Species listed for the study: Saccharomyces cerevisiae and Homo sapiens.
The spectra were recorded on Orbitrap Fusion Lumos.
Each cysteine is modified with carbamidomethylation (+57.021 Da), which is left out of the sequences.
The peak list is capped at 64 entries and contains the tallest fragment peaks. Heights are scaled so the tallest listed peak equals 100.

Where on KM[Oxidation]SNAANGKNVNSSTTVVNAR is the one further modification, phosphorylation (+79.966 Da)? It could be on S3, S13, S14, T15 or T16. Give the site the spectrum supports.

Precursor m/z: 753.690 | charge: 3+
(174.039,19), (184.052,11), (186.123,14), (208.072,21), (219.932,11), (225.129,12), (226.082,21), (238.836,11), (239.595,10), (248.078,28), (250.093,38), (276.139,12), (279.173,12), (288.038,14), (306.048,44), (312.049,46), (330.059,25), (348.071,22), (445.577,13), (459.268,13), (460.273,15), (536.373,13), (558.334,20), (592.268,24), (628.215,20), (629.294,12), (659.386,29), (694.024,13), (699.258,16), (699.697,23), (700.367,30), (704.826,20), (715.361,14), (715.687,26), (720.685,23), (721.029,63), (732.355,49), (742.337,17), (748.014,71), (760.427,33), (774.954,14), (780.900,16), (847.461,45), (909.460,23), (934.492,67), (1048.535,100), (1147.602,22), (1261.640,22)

site: S3 | peptide: KM[Oxidation]S[Phospho]NAANGKNVNSSTTVVNAR. With the modification on S3 there is a fit to y9 at 934.492, y10 at 1048.535 and y11 at 1147.602; with it on S13 there is not. Looking at y8 at 847.461, y9 at 934.492 and y10 at 1048.535, the match is with S3, not with S14. The assignment to S3 agrees with y8 at 847.461, y9 at 934.492 and y10 at 1048.535, while the assignment to T15 does not.

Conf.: 99%
Assigned peaks: 186.123 internal GK, 276.139 b2, 459.268 y4, 558.334 y5, 628.215 b5, 659.386 y6, 699.258 b6, 715.361 y14-NH3++, 721.029 prec-H3PO4+++, 732.355 prec-CH4SO+++, 748.014 prec-NH3+++, 760.427 y7, 780.900 y15++, 847.461 y8, 934.492 y9, 1048.535 y10, 1147.602 y11, 1261.640 y12